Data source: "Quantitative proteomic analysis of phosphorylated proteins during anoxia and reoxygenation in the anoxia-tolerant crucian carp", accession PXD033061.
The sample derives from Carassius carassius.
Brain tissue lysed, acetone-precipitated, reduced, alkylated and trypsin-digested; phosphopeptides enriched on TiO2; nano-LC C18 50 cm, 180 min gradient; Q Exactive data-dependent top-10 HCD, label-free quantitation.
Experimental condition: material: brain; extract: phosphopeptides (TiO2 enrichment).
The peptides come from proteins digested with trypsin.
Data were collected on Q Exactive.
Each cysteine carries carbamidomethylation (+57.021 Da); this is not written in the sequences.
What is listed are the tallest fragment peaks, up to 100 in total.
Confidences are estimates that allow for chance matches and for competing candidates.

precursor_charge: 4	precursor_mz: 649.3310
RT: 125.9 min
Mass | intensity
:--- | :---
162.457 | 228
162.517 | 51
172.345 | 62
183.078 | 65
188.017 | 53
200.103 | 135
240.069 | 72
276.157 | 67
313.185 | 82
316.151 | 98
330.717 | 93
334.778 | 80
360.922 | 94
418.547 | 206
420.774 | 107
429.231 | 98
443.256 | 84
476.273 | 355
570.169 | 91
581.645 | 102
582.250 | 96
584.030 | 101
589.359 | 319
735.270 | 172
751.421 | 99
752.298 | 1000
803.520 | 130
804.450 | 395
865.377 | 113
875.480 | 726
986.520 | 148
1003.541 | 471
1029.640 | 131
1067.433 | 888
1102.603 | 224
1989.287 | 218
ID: NNHQEEISDLLAQVQASQITVEK
Chance of being right: 99%
Modified residues: none | Formula: C109H180N32O41 | Precursor error: -1.3 ppm
Labelled peaks: y2 +EK (276.157) | y4 +TV (476.273) | y5 +I (589.359) | y7 +SQ (804.450) | y8 +A (875.480) | y9 +Q (1003.541) | y10 +V (1102.603) | y18++ (986.520) | b6 (752.298) | b7 +I (865.377) | b9 +SD (1067.433) | b6-NH3 (735.270) | b10-NH3++ (582.250) | int. AQ (200.103) | int. LAQ (313.185) | int. ISD (316.151) | int. ISDL (429.231)